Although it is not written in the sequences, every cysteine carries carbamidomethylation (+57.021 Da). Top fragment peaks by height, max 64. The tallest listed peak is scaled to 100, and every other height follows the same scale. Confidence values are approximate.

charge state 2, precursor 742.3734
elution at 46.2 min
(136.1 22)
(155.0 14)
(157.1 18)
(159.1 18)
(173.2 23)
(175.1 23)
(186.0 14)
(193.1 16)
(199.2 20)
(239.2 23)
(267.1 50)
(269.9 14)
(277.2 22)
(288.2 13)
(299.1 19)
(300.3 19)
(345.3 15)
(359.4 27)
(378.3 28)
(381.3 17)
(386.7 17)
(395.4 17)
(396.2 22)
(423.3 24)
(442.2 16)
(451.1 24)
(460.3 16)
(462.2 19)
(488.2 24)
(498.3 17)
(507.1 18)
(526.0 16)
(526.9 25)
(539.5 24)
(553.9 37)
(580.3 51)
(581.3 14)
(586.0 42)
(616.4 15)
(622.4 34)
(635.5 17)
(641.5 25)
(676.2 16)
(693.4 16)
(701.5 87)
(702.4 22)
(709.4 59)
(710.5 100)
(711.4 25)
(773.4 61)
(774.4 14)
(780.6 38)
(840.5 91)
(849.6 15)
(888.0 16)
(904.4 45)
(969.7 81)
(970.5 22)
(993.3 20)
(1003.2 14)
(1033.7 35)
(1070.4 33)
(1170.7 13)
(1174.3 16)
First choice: LAEHEMPGLM(+15.99)ALR 99%
PTMs: oxidation on M10 | Calculated mass: 1482.7323 Da | Precursor mass error: -0.0 ppm | Matched intensity: 25% | Cleavages seen: 8 of 12 | Source protein: Adenosylhomocysteinase (ahcY, A4ZHR8) | Residues: 31-43
Annotation: 175.1 is y1 | 288.2 is y2 | 359.4 is y3 | 676.2 is y6 | 773.4 is y7 | 904.4 is y8 | 1033.7 is y9 | 1170.7 is y10 | 586.0 is y10(2+) | 451.1 is b4 | 580.3 is b5 | 693.4 is b6-H2O | 423.3 is a4 | 157.1 is a2 or y1-H2O | 581.3 is b5+i | 774.4 is y7+i

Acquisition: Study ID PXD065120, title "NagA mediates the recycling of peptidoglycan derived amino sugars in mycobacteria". Sample from Mycolicibacterium smegmatis. Experimental condition: material: whole cells; medium: Middlebrook 7H9; time: mid-exponential phase (OD600 0.8); genotype: nagA deletion mutant. Digested with trypsin. Mass spectrometer: Orbitrap Fusion. MS2 resolution: low (0.5 m/z tolerance).